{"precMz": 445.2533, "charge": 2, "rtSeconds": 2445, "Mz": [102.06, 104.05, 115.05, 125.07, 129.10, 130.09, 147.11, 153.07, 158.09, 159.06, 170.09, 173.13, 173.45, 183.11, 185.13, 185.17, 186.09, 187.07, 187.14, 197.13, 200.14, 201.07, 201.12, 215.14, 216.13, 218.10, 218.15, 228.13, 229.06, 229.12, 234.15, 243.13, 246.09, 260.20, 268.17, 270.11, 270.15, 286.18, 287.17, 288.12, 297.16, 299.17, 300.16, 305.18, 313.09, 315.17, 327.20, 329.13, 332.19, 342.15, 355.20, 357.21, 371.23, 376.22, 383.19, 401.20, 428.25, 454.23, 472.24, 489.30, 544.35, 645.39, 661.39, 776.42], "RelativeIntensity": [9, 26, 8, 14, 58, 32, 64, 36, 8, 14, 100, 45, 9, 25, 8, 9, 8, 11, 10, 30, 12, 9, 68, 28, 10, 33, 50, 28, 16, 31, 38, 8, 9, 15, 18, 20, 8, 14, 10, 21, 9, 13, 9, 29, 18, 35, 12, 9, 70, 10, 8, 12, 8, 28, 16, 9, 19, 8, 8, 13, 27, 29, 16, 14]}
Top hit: IDATLAASK [0.99]
PTMs: none
Share of listed intensity explained: 38%
Bond coverage: 8 of 8
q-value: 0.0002
Source protein: Ribosome hibernation promoting factor (raiA, D5RD85)
Location: 37-45
Precursor neutral mass: 888.492 Da
Order not fixed by the main ion series: none
Labelled peaks:
ion	m/z
y1-H2O	129.10
y1-NH3	130.09
y1	147.11
a2	201.12
y2-H2O	216.13
b2	229.12
y2	234.15
ATL-H2O internal	268.17
DAT-H2O internal	270.11
ATL internal	286.18
y3-H2O	287.17
DAT internal	288.12
b3	300.16
y3	305.18
ATLA internal	357.21
y4	376.22
b4-H2O	383.19
b4	401.20
y5	489.30
y7	661.39
y8	776.42

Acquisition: The sample was taken from Fusobacterium nucleatum subsp. nucleatum ATCC 23726. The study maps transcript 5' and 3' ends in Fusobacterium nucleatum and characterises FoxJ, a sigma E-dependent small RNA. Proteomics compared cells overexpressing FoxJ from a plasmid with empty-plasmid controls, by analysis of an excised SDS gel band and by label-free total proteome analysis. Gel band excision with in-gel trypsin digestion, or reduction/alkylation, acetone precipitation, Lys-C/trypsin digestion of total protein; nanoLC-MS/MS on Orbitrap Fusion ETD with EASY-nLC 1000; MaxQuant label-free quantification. The sample: strain: ATCC 23726; material: cells; genome: NZ_CP028109.1. The protease used was trypsin. Peptides were fragmented with HCD and the spectra were recorded on Orbitrap Fusion.